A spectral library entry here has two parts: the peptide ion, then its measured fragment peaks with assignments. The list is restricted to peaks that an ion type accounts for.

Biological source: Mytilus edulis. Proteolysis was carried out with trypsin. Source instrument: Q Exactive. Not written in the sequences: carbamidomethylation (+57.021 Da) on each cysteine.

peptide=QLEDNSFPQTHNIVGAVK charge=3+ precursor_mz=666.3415
<pre>
1163.652, 93 y11
1066.591, 11 y10
938.541, 47 y9
837.494, 34 y8
816.343, 22 b7-18
753.851, 12 b13-18^2
700.436, 31 y7
697.307, 33 b12-18^2
691.349, 28 int PQTHNI
670.275, 13 b6-17
669.284, 19 b6-18
660.336, 11 precursor-18^3
655.862, 11 y12^2
582.328, 100 y11^2
582.248, 13 b5-18
578.266, 16 int PQTHN
573.820, 15 y11-17^2
473.311, 16 y5
468.208, 16 b4-18
374.239, 31 y4
327.165, 16 int PQT
246.180, 20 y2
230.113, 11 int QT
230.077, 12 int DN
226.118, 21 int PQ
225.122, 21 b2-17
224.139, 16 b2-18
214.154, 39 a2
147.112, 37 y1
</pre>
Estimated confidence: confident

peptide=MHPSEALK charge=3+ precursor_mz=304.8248
<pre>
644.359, 4 y6
453.194, 4 b4
442.269, 10 y4-18
435.179, 5 b4-18
391.212, 3 y7^2
385.171, 4 int PSEA
331.233, 18 y3
314.132, 5 int PSE
296.124, 4 int PSE-18
269.106, 54 b2
260.196, 22 y2
242.185, 4 y2-18
241.111, 8 a2
235.118, 14 int HP
185.091, 6 int PS
157.097, 2 int PS-28
147.113, 70 y1
130.086, 48 y1-17
129.102, 45 y1-18
110.071, 47 immonium H
104.053, 18 immonium M
102.055, 42 immonium E
86.097, 100 immonium L/I
84.081, 55 immonium K-17
84.045, 37 immonium E-18
74.060, 13 y1^2
70.065, 52 immonium P
</pre>
Estimated confidence: confident